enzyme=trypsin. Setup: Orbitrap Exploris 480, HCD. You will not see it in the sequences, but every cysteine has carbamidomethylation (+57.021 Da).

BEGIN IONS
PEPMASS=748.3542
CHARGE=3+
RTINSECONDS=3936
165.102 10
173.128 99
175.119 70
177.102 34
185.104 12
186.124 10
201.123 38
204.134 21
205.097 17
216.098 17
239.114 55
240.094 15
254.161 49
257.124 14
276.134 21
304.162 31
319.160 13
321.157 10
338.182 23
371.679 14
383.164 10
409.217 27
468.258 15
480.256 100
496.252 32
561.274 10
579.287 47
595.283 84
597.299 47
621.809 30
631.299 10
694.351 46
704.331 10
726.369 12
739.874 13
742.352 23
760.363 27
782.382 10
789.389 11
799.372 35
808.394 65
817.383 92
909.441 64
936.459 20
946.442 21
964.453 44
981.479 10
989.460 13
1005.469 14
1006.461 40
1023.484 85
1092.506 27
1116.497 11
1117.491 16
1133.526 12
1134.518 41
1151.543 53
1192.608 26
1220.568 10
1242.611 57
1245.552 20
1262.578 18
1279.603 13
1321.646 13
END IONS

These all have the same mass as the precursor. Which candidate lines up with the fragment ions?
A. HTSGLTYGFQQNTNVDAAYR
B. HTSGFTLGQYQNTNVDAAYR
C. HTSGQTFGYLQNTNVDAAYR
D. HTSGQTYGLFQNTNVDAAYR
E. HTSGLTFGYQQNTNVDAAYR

HTSGLTYGFQQNTNVDAAYR, labeled A.

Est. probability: 99%
Annotated peaks:
m/z 175.12: y1
m/z 177.10: internal GF-CO
m/z 205.10: internal GF
m/z 216.10: internal NT
m/z 239.11: b2
m/z 257.12: internal QQ
m/z 276.13: internal FQ
m/z 321.16: y2-NH3
m/z 338.18: y2
m/z 371.68: b7-H2O++
m/z 383.16: b4
m/z 409.22: y3
m/z 468.26: a5
m/z 480.26: y4
m/z 496.25: b5
m/z 579.29: b6-H2O
m/z 595.28: y5
m/z 597.30: b6
m/z 631.30: y11-H2O++
m/z 694.35: y6
m/z 742.35: y13++
m/z 760.36: b7
m/z 789.39: a8
m/z 799.37: b8-H2O
m/z 808.39: y7
m/z 817.38: b8
m/z 909.44: y8
m/z 936.46: a9
m/z 946.44: b9-H2O
m/z 964.45: b9
m/z 1005.47: y9-H2O
m/z 1006.46: y9-NH3
m/z 1023.48: y9
m/z 1092.51: b10
m/z 1133.53: y10-H2O
m/z 1134.52: y10-NH3
m/z 1151.54: y10
m/z 1220.57: b11
m/z 1262.58: y11-NH3
m/z 1279.60: y11